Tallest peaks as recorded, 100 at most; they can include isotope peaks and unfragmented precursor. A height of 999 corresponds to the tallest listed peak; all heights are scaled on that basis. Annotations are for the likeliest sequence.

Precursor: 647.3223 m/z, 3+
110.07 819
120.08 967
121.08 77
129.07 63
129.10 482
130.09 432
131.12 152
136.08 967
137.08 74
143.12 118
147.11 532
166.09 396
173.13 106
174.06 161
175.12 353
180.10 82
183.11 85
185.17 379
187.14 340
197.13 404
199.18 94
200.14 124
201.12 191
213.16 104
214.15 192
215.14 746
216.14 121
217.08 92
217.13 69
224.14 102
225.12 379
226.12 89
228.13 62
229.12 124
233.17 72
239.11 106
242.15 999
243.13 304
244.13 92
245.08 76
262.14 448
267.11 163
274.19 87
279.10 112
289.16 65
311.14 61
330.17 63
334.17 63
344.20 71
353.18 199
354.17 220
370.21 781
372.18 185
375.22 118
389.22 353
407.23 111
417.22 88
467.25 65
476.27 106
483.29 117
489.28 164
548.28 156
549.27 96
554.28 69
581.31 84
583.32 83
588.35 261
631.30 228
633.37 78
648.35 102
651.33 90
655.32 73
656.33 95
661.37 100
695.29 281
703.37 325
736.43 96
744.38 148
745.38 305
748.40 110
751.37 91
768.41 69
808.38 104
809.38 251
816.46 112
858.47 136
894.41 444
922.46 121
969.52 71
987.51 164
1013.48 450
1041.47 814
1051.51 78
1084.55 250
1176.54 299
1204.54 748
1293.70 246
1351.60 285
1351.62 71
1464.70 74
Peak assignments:
- 147.11: y1 +K
- 262.14: y2 +D
- 375.22: y3 +L
- 476.27: y4 +T
- 736.43: y6 +FL
- 267.11: b2 +HE
- 651.33: b5 +IRD
- 894.41: b7 +EN
- 1041.47: b8 +F
- 1204.54: b9 +Y
- 1351.60: b10 +F
- 1464.70: b11 +L
- 129.10: y1-H2O
- 130.09: y1-NH3
- 244.13: y2-H2O
- 239.11: a2
- 1013.48: a8
- 1176.54: a9
- 330.17: int(TLD)
- 110.07: imm. H
- 120.08: imm. F
- 136.08: imm. Y
- 121.08: imm. F isotope
- 137.08: imm. Y isotope
Best candidate: HEIRDENFYFLTLDK
Posterior probability: 99%
Formula: C89H130N22O27; Calculated monoisotopic mass: 1938.9476 Da; Share of listed intensity explained: 39%; Bonds covered: 10 of 14; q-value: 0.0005; Measured neutral mass: 1938.945 Da; Order not shown by the fragments: H1-E2, I3-D5, E6-N7

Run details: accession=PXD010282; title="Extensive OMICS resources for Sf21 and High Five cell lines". Organisms in this study: Spodoptera frugiperda and Trichoplusia ni. Conditions of this sample: strain: Sf21; material: cells; extract: tryptic peptides, high pH reversed-phase prefractionated; method: MaxQuant Andromeda peak list, HCD FTMS. Digestion enzyme: trypsin. Fragment m/z values are singly charged equivalents where a charge could be assigned, and as recorded otherwise.